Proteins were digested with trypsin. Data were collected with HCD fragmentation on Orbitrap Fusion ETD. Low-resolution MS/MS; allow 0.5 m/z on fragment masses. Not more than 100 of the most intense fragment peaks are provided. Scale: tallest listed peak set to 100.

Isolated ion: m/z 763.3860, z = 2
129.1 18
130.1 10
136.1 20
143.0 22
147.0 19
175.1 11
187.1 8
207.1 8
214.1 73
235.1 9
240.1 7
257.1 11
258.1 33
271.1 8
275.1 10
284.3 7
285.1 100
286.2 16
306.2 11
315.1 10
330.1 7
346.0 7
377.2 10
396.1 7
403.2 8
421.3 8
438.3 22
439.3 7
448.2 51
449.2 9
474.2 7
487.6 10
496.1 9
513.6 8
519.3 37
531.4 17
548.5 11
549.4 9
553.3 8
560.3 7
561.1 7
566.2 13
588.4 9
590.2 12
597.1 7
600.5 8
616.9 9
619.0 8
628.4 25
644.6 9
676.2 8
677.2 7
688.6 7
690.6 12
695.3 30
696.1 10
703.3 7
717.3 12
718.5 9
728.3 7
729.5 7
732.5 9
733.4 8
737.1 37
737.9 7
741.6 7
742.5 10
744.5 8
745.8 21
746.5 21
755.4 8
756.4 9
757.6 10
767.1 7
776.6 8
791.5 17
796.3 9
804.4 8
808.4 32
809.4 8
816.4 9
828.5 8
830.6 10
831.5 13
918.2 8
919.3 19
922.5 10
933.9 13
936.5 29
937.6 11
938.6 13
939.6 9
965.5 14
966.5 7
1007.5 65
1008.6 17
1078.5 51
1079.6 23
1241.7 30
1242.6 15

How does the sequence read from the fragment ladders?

The precursor appears at m/z 763.3860 with charge 2+; its neutral mass is 1524.757 Da.

Reading the y ions from the C-terminus, with water plus a proton (19.018) as the start:
y1 147.0: +128.0 = K/Q
y2 275.1: +128.1 = K/Q
y3 438.3: +163.2 = Y
y4 566.2: +127.9 = K/Q
y5 695.3: +129.1 = E
y6 808.4: +113.1 = L/I
y7 936.5: +128.1 = K/Q
y8 1007.5: +71.0 = A
y9 1078.5: +71.0 = A
y10 1241.7: +163.2 = Y
Intact peptide (MH+) less the final y ion: 284.1 = a gap that may be F + H, or H + M(+15.99), or K/Q + R (this step gives no order)

Reading the b ions from the N-terminus, with a proton (1.007) as the start:
b ion 143.0: +142.0 = maybe A + A
b ion 214.1: +71.1 = A
b ion 285.1: +71.0 = A
b ion 448.2: +163.1 = Y
b ion 519.3: +71.1 = A
b ion 590.2: +70.9 = A
b ion 831.5: +241.3 = a gap that may be K/Q + L/I (this step gives no order)

These singly charged ions give only part of the sequence: [142.0]AAYAA(K/Q)LE(K/Q)Y(K/Q)(K/Q). L = Leu or Ile.

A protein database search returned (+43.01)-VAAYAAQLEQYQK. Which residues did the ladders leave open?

- (+43.01)-V: calculated 142.074, observed 142.0
Calculated mass 1524.757 Da; observed 1524.757 Da.

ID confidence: probable, 90%
Annotated peaks:
y1: 147.0
y2: 275.1
y3: 438.3
y4: 566.2
y5: 695.3
y6: 808.4
y7: 936.5
y8: 1007.5
y9: 1078.5
y10: 1241.7
b1: 143.0
b2: 214.1
b3: 285.1
b4: 448.2
b5: 519.3
b6: 590.2
b8: 831.5
y2-NH3: 258.1
a3 or y2-H2O: 257.1
imm Y: 136.1
y3 isotope: 439.3
b4 isotope: 449.2
y5 isotope: 696.1
y6 isotope: 809.4
y7 isotope: 937.6
y8 isotope: 1008.6
y9 isotope: 1079.6
y10 isotope: 1242.6